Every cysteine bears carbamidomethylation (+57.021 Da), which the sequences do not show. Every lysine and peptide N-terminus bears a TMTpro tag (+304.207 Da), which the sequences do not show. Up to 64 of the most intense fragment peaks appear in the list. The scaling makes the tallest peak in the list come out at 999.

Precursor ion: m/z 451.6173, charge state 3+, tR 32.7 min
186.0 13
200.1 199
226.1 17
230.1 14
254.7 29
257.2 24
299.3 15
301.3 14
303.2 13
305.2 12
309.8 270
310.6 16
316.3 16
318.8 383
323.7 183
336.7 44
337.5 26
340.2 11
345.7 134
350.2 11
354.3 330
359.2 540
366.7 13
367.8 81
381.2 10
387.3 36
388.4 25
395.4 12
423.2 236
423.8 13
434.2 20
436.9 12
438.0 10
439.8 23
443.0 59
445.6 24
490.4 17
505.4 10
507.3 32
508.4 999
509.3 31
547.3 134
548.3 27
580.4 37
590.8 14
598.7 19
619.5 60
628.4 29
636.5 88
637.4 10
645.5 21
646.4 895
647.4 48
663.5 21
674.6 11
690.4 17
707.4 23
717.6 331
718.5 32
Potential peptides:
- ELVAQGK, probability 95%
Modifications: only the fixed ones
Precursor error: -1.5 ppm
Intensity explained: 76%
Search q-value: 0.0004
Precursor neutral mass: 1351.830 Da
Stretches of unproven order: E1-L2, G6-K7
Fragment ions: y3 2+ = 318.8, b3 2+ = 323.7, y4 2+ = 354.3, b4 2+ = 359.2, b5 2+ = 423.2, y2 = 508.4, y2 M+1 = 509.3, b2 = 547.3, b2 M+1 = 548.3, y3-NH3 = 619.5, b3-H2O = 628.4, y3 = 636.5, y3 M+1 = 637.4, b3 = 646.4, b3 M+1 = 647.4, y4 = 707.4, b4 = 717.6, b4 M+1 = 718.5

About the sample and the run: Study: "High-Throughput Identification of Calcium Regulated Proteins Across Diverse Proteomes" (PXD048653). In terms of species, the sample is from Homo sapiens. Recorded for this sample: strain: HEK293T; material: cell lysate, soluble fraction after heating; treatment: thermal gradient 42-62 °C (PISA); fraction: 3. Digestion of the proteins employed trypsin. Note that the data were acquired on Orbitrap Eclipse with CID fragmentation. MS2 resolution: low (0.5 m/z tolerance).